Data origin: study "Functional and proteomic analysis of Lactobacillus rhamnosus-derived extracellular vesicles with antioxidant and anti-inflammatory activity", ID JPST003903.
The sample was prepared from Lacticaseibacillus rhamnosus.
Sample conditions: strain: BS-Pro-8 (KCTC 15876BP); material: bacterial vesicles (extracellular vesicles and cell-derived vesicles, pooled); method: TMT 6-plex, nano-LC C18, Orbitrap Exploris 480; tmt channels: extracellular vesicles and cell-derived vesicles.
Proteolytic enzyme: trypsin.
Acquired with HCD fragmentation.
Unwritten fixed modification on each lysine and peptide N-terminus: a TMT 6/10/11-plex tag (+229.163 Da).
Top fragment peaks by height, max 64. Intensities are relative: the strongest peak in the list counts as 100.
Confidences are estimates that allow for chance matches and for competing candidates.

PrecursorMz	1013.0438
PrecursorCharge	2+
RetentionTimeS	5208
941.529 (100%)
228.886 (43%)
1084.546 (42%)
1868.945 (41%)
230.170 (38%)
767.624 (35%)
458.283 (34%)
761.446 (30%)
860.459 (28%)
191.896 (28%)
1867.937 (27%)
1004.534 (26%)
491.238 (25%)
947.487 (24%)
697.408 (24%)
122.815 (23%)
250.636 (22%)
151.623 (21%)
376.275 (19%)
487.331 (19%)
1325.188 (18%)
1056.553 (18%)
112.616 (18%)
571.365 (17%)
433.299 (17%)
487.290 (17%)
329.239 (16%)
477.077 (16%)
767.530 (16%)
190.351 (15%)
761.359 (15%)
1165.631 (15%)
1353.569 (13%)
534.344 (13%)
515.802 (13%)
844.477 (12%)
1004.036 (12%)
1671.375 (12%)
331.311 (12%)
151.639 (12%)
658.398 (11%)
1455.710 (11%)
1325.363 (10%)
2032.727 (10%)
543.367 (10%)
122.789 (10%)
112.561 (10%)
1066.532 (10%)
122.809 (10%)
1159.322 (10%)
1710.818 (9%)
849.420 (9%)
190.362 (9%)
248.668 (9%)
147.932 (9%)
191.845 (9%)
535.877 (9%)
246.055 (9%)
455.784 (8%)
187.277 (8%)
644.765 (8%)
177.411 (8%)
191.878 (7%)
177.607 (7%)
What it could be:
1. VEISSDSHPFYTGK	0.99
PTMs: only the fixed ones
Molecular formula: C86[13C]8H143N19[15N]2O28
Explained intensity: 42%
Bonds covered: 12 of 13
Neutral mass: 2024.073 Da
Order not shown by the fragments: S5-D6
Fragment assignments: 230.170: cleaved tag, 329.239: b1, 376.275: y1, 433.299: y2, 458.283: b2, 534.344: y3, 543.367: a3, 571.365: b3, 658.398: b4, 697.408: y4, 844.477: y5, 860.459: b6, 941.529: y6, 947.487: b7, 1004.036: prec-H2O^2, 1004.534: prec-NH3^2, 1056.553: a8, 1066.532: b8-H2O, 1084.546: b8, 1165.631: y8